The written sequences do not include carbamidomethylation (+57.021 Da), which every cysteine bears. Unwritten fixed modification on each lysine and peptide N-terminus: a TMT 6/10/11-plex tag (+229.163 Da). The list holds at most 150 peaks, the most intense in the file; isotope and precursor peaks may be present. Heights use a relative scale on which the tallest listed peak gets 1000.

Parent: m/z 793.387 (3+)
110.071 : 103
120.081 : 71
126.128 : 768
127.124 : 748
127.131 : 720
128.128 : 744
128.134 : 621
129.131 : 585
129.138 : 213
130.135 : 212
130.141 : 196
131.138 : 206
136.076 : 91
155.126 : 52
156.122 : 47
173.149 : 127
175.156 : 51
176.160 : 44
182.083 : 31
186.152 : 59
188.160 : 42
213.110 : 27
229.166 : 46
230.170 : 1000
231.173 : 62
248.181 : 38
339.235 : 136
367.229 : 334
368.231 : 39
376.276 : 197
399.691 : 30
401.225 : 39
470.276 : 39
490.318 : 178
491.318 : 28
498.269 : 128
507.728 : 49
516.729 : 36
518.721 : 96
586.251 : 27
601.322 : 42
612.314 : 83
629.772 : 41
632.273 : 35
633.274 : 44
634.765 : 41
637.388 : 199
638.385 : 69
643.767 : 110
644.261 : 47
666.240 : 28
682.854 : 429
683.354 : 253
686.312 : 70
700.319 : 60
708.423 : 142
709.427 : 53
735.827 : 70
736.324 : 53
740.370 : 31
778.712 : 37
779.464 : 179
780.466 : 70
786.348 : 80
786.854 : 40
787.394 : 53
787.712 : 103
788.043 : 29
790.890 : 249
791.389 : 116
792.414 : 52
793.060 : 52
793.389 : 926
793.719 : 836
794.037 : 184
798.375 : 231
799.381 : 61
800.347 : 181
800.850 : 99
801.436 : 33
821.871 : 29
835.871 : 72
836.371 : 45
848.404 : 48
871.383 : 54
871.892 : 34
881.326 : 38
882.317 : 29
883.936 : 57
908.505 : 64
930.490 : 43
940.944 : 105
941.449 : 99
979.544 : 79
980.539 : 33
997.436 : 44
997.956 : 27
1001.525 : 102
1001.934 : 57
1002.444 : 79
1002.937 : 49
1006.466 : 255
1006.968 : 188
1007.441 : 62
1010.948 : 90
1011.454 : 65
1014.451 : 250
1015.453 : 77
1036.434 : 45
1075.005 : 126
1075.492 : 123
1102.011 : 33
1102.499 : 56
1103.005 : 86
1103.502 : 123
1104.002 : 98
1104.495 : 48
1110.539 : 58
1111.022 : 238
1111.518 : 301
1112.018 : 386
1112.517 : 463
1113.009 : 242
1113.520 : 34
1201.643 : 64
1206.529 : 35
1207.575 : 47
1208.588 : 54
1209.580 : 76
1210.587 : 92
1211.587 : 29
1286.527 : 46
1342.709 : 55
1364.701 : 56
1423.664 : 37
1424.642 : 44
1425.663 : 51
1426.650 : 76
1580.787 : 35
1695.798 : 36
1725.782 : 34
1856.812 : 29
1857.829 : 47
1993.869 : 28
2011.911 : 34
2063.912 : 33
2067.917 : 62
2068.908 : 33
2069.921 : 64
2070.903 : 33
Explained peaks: none made
Potential peptides: no peptide assigned

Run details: Source organism: Homo sapiens. Experimental condition: material: vitreous humor. Digestion: trypsin. MS/MS on Orbitrap Exploris 480, fragmentation by HCD.